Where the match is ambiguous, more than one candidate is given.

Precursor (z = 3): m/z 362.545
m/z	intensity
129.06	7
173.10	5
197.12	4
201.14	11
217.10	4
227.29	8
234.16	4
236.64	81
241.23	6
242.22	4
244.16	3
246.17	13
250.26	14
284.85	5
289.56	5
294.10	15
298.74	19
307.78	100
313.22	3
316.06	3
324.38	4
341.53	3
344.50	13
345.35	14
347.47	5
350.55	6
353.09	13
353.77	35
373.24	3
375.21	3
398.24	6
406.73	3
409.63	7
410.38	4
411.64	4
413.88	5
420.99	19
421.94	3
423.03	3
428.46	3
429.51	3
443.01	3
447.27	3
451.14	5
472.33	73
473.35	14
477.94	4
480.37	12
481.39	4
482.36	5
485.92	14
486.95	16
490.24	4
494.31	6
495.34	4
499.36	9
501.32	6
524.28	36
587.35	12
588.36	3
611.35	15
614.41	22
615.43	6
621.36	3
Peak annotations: y4(2+) = 236.64 | y2 = 246.17 | b5(2+) = 250.26 | y5(2+) = 294.10 | b6-H2O(2+) = 298.74 | b6(2+) = 307.78 | y3 = 375.21 | b4 = 398.24 | b8(2+) = 420.99 | y4 = 472.33 | y4 13C = 473.35 | y9(2+) = 486.95 | b5 = 499.36 | y5 = 587.35 | y5 13C = 588.36 | b6 = 614.41 | b6 13C = 615.43
Best match: LKGVTDPEVK (99%)
PTMs: none; Molecular formula: C48H84N12O16; Calculated mass: 1084.6128 Da; Explained intensity: 56%; Observed mass: 1084.613 Da; Order not fixed by the main ion series: K2-V4, V9-K10

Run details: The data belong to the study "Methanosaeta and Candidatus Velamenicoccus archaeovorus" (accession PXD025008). The sample: run type: fraction series; organism: Methanosaeta and Candidatus Velamenicoccus archaeovorus (enrichment culture); material: cells; medium: methanogenic medium with limonene as carbon source; extract: 10 000 S pellet (10kS cells); fraction: gel slice 04. Peptides were generated by digestion with trypsin. The mass spectrometer used was LTQ Orbitrap Velos, with CID as the fragmentation method. Expect fragment mass errors of up to 0.5 m/z.